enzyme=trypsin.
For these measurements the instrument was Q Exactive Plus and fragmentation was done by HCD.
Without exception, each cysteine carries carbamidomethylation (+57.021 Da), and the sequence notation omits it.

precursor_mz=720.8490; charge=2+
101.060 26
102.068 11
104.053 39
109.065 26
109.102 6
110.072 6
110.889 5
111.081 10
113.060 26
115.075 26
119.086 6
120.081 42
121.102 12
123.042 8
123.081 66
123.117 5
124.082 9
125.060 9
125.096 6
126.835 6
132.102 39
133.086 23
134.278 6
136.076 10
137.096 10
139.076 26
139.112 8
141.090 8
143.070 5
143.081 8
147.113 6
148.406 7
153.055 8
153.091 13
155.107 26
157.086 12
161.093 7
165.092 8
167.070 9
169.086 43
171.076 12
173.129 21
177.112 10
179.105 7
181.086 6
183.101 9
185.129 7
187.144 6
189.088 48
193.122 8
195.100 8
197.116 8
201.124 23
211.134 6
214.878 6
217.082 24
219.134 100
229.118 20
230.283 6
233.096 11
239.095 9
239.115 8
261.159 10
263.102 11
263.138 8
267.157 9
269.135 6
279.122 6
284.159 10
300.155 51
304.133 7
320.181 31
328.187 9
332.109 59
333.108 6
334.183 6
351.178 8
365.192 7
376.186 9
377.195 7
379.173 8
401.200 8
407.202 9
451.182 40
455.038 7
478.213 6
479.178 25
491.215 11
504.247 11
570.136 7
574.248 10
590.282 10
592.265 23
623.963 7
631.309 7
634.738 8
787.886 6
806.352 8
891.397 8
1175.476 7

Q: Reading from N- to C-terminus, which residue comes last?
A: Leucine or isoleucine, written L/I.

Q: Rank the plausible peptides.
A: TDDFLVDLAMTSL (firm)

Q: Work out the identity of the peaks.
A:
y2: 219.134
b3: 332.109
internal-DLA: 300.155
a2: 189.088
F immonium: 120.081
a4: 451.182
M immonium: 104.053
y1: 132.102
y3: 320.181
b4: 479.178
b2: 217.082
y2-H2O: 201.124
b5: 592.265
internal-DDFL: 491.215
y5-H2O: 504.247
b5-H2O: 574.248
internal-DFL: 376.186
internal-LVD: 328.187
b7: 806.352
internal-AMT: 304.133

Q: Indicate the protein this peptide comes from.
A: Clathrin heavy chain (GL50803_00102108, A8B515, Giardia intestinalis), residues 1016 to 1028.

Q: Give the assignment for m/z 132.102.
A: The ion at m/z 132.102 is y1, corresponding to the last residue (L), charge 1+.

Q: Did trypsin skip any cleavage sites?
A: No, none.